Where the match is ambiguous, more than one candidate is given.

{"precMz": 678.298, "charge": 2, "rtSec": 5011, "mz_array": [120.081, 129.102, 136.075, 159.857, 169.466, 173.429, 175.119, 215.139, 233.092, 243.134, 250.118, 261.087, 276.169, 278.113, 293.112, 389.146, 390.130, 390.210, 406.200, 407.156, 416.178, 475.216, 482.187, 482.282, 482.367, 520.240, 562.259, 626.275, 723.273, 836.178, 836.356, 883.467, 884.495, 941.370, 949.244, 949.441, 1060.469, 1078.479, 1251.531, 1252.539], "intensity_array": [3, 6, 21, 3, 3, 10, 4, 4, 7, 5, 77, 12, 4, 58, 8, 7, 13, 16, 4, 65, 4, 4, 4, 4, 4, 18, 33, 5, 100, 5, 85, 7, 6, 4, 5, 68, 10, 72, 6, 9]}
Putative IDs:
1) NYELLC[Carboxymethyl]GDNTR - 99%
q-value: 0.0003; Precursor neutral mass: 1354.581 Da; Order not fixed by the main ion series: N1-Y2, G7-D8
Fragment annotation: 723.273 [y(6)+]; 836.356 [y(7)+]; 250.118 [a(2)+]; 1078.479 [y(9)+]; 949.441 [y(8)+]; 407.156 [b(3)+]; 278.113 [b(2)+]; 562.259 [y(5)+]; 136.075 [Imm-Y]; 520.240 [b(4)+]; 390.210 [y(3)+]; 390.130 [b(3)-NH3+]; 261.087 [b(2)-NH3+]; 1060.469 [y(9)-H2O+]; 293.112 [internal YE]; 389.146 [b(3)-H2O+]; 243.134 [internal EL]; 175.119 [y(1)+]; 215.139 [internal EL-CO]; 406.200 [internal YEL]; 276.169 [y(2)+]

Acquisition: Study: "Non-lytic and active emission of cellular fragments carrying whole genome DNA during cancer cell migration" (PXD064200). The sample under study is from Mus musculus. EV proteins from 200 ml conditioned medium; 20 µg in-gel stacking, DTT reduction, alkylation, trypsin; C18 nanoLC 3 h gradient; Orbitrap Fusion DDA, MS1 120k, HCD 15k, top speed. For digestion, trypsin was used. MS used: Orbitrap Fusion.